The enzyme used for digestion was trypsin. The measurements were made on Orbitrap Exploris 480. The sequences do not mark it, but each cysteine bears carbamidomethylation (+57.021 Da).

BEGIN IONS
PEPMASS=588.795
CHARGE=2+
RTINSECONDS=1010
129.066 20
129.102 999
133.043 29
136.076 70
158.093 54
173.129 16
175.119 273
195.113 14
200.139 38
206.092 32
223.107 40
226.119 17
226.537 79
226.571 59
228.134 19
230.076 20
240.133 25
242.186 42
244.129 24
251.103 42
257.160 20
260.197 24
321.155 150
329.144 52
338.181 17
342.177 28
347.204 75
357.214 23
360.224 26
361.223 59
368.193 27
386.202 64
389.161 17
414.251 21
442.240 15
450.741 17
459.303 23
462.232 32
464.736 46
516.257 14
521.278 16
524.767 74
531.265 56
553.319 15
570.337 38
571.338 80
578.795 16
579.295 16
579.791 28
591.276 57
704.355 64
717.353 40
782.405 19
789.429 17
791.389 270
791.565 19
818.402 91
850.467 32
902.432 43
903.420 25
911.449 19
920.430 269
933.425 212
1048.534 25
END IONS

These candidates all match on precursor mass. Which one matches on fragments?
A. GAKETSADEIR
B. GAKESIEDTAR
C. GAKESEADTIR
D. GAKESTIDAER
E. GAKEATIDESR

Answer: B

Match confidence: confident, 99%
Fragment assignments:
- 175.119: y1
- 347.204: y3
- 462.232: y4
- 591.276: y5
- 704.355: y6
- 791.389: y7
- 920.430: y8
- 1048.534: y9
- 524.767: y9^2
- 129.066: b2
- 257.160: b3
- 386.202: b4
- 158.093: y1-NH3
- 902.432: y8-H2O
- 516.257: y9-NH3^2
- 240.133: b3-NH3
- 368.193: b4-H2O
- 579.791: precursor-H2O^2